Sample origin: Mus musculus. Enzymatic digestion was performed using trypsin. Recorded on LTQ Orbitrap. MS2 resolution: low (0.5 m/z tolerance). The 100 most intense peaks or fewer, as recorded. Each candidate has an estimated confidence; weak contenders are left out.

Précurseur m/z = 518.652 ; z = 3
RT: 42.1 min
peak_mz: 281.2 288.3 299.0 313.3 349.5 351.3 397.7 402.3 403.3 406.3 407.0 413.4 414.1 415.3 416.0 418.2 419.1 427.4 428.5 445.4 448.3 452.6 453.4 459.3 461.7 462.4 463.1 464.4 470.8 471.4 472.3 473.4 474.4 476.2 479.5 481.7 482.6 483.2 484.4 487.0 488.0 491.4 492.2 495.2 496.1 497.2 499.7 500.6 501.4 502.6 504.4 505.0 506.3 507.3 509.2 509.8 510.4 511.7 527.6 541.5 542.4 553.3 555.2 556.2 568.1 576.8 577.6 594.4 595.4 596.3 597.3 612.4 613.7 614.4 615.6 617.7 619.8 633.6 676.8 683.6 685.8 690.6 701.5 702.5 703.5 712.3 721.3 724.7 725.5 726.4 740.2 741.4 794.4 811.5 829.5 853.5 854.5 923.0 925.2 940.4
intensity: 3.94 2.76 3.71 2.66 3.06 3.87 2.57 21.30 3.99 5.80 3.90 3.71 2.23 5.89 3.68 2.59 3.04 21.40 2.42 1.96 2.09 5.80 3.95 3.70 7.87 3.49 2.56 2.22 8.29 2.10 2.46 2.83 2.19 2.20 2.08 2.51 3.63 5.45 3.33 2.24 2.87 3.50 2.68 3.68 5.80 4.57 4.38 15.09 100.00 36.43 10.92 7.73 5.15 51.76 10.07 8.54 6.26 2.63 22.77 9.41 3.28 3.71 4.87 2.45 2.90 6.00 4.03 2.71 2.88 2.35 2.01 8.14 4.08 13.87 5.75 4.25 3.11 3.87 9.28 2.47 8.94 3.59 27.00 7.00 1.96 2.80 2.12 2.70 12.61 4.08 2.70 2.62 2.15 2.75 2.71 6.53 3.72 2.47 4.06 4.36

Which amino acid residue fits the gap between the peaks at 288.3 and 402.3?
The gap is 114.0, which matches asparagine (N), residue mass 114.0.

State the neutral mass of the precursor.
Mass (neutral) 1552.934 Da, computed as (m/z − 1.00728) × 3.

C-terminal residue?
The residue is arginine (R).

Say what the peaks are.
y2 +LR	288.3
y3 +N	402.3
y4 +V	501.4
y5 +L	614.4
y6 +S	701.5
y7 +Q	829.5
y9(2+) +GL	500.6
y12(2+) +KIE	685.8
b3 +LAK	313.3
b6 +IEG	612.4
b7 +L	725.5
b8 +Q	853.5
b8(2+)	427.4
b9(2+) +S	470.8
b10(2+) +L	527.6
y3 isotope	403.3
y5 isotope	615.6
y6 isotope	702.5
b7 isotope	726.4
b8 isotope	854.5

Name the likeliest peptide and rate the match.
LAKIEGLQSLVNLR
Conf.: very high